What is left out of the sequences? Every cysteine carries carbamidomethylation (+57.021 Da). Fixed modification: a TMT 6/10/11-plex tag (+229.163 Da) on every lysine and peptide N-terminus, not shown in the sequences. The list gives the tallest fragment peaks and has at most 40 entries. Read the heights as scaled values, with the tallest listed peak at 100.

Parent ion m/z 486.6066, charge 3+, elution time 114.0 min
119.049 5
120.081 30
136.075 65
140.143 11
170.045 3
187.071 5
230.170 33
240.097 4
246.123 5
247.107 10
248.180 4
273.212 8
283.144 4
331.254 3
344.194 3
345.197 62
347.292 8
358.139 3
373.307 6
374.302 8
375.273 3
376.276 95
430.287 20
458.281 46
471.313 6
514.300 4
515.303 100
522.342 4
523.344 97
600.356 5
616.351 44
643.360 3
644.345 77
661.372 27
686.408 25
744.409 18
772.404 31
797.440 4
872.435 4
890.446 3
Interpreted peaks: 120.08 is Imm-F; 136.08 is Imm-Y; 187.07 is GE internal; 230.17 is cleaved tag; 345.20 is b1; 376.28 is y1; 430.29 is a2; 458.28 is b2; 515.30 is b3; 523.34 is y2; 616.35 is a4; 644.35 is b4; 686.41 is y3; 744.41 is a5; 772.40 is b5; 797.44 is y4-NH3
Top hit: DLGEQYFK
Assignment confidence: 99%
Modifications: only the fixed ones
Chemical formula: C62[13C]8H106N12[15N]2O19
Monoisotopic mass: 1456.7968 Da
Precursor mass error: +0.8 ppm
Intensity explained: 84%
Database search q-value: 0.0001
Observed mass: 1456.798 Da
Stretches of unproven order: none

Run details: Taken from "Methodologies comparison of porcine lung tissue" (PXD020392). Origin (species): Sus scrofa domesticus. Conditions of this sample: material: lung tissue; tmt mix: control and hydrogen sulfide inhalation lung samples; fraction: fraction 4. Protease used: trypsin. The spectra come from Orbitrap Fusion Lumos, and fragmentation was by HCD.